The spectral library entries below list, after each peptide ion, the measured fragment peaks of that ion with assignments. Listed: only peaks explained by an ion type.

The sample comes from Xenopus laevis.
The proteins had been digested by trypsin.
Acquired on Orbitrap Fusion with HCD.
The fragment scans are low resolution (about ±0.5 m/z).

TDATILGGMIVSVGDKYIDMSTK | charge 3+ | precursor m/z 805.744
136.1 : 517 "immonium Y"
147.1 : 267 "y1"
217.1 : 645 "b2"
288.1 : 432 "b3"
371.1 : 993 "b4-H2O"
389.1 : 349 "b4"
466.2 : 414 "y4"
484.2 : 412 "b5-H2O"
563.2 : 189 "y5-H2O or y15^3+"
581.2 : 179 "y5"
582.1 : 192 "y16^3+"
672.3 : 441 "b7 or y12^2+"
722.1 : 329 "y13^2+"
872.5 : 331 "y16^2+"
901.4 : 635 "y17^2+"
957.7 : 1000 "y18^2+"
1157.6 : 233 "y10"
1343.7 : 522 "y12"
1344.6 : 494 "y12 isotope"
1442.8 : 263 "y13"
Match probability: 99%

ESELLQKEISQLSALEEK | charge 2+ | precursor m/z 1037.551
129.1 : 417 "y1-H2O"
147.2 : 186 "y1"
199.1 : 140 "b2-H2O"
258.2 : 219 "y2-H2O"
276.1 : 247 "y2"
328.1 : 216 "b3-H2O"
346.1 : 353 "b3"
387.2 : 198 "y3-H2O"
405.2 : 160 "y3"
431.2 : 109 "a4"
441.1 : 252 "b4-H2O"
459.2 : 297 "b4"
518.2 : 347 "y4"
554.3 : 134 "b5-H2O"
572.2 : 230 "b5"
589.3 : 237 "y5"
676.4 : 282 "y6"
789.4 : 207 "y7"
865.5 : 102 "y15^2+"
917.6 : 140 "y8"
929.6 : 149 "y16^2+"
939.4 : 148 "b8-H2O"
957.4 : 172 "b8"
973.2 : 137 "y17^2+"
1004.5 : 523 "y9"
1005.5 : 208 "y9 isotope"
1028.8 : 1000 "parent-H2O^2+"
1070.5 : 271 "b9"
1117.6 : 495 "y10"
1118.6 : 178 "y10 isotope"
1228.6 : 145 "y11-H2O"
1246.6 : 498 "y11"
1247.6 : 330 "y11 isotope"
1374.7 : 516 "y12"
1375.7 : 242 "y12 isotope"
1485.7 : 157 "b13"
1486.7 : 131 "b13 isotope"
1502.8 : 327 "y13"
1503.8 : 229 "y13 isotope"
1615.8 : 153 "y14"
Match probability: 99%

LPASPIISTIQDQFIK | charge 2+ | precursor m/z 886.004
129.1 : 335 "y1-H2O"
147.1 : 296 "y1"
183.2 : 819 "a2"
211.1 : 629 "b2"
282.1 : 386 "b3"
341.2 : 375 "a4"
351.1 : 263 "b4-H2O"
369.2 : 753 "b4"
370.3 : 217 "b4 isotope"
407.3 : 157 "y3"
535.3 : 449 "y4"
561.3 : 209 "b6-H2O"
579.3 : 382 "b6"
650.4 : 176 "y5"
692.4 : 197 "b7"
701.9 : 350 "y12^2+"
778.4 : 332 "y6"
829.7 : 347 "y15^2+"
1079.5 : 787 "y9"
1080.5 : 671 "y9 isotope"
1192.7 : 596 "y10"
1236.5 : 162 "b12"
1305.7 : 263 "y11"
1402.7 : 1000 "y12"
1489.8 : 169 "y13"
1560.9 : 190 "y14"
Match probability: 99%

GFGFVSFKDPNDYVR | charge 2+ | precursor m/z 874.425
136.1 : 133 "immonium Y"
175.1 : 183 "y1"
177.1 : 229 "a2"
205.1 : 231 "b2"
244.1 : 179 "b3-H2O"
262.1 : 254 "b3"
381.2 : 319 "a4"
409.2 : 257 "b4"
437.2 : 426 "y3"
621.0 : 226 "y10^2+"
670.3 : 109 "y11^2+"
763.3 : 1000 "y6"
764.3 : 291 "y6 isotope"
878.3 : 336 "y7"
879.4 : 186 "y7 isotope"
985.3 : 318 "b9"
1006.5 : 272 "y8"
1153.5 : 319 "y9"
1154.5 : 167 "y9 isotope"
1240.6 : 438 "y10"
1241.5 : 395 "y10 isotope"
1339.7 : 138 "y11"
1340.7 : 118 "y11 isotope"
Match probability: 99%